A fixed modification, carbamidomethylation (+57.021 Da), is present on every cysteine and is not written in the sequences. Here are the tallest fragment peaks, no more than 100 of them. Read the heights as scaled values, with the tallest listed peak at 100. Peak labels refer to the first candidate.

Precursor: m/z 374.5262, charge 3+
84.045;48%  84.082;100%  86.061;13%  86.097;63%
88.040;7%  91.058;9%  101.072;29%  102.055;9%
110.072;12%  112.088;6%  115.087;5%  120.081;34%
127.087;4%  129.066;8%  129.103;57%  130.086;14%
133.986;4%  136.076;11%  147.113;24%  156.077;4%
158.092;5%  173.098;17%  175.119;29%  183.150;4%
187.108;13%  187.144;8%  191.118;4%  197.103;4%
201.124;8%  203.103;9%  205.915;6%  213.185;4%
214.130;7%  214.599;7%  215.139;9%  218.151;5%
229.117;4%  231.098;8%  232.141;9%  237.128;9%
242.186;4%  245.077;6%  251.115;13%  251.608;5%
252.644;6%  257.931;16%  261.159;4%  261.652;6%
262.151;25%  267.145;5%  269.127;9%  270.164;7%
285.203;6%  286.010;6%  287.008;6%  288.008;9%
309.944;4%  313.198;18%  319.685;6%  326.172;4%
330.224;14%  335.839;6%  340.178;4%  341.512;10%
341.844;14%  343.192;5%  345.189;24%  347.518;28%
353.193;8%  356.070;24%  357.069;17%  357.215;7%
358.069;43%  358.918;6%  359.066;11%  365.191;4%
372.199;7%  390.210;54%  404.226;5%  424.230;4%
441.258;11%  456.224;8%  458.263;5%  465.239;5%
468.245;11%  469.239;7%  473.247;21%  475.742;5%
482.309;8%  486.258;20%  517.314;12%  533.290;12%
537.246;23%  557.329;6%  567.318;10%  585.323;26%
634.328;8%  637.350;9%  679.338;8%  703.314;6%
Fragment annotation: y1 +R = 175.119, y2 +S = 262.151, y3 +Q = 390.210, y4 +M[Oxidation] = 537.246, y4++ = 269.127, b2 +KL = 242.186, b3 +D = 357.215, b4 +E = 486.258, b5 +V = 585.323, y1-NH3 = 158.092, y3-H2O = 372.199, y4-CH4SO = 473.247, y4-CH4SO++ = 237.128, b4-H2O = 468.245, b5-H2O = 567.318, a4 = 458.263, a5 = 557.329, prec-CH4SO+++ = 353.193, Imm-E-H2O = 84.045, Imm-K-NH3 = 84.082, Imm-L/I = 86.097, Imm-D = 88.040, Imm-Q = 101.072, Imm-E = 102.055, Imm-R-NH3 = 112.088
Candidate sequences:
1. KLDEVM[Oxidation]QSR, probability 99%
Modified residues: oxidation on M6
Calculated mass: 1120.5547 Da
Mass error: +1.9 ppm
Cleavages seen: 7 of 8
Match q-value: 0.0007
Stretches of unproven order: K1-L2

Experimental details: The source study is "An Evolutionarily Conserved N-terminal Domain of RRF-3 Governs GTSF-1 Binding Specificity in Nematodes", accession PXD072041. The study's record names Caenorhabditis briggsae and Pristionchus pacificus. Sample details: material: whole animals (gravid adults); genotype: wild type; treatment: IgG control (rabbit IgG); time: adult; extract: immunoprecipitation. The proteins underwent trypsin digestion. Instrument: Q Exactive Plus; fragmentation: HCD.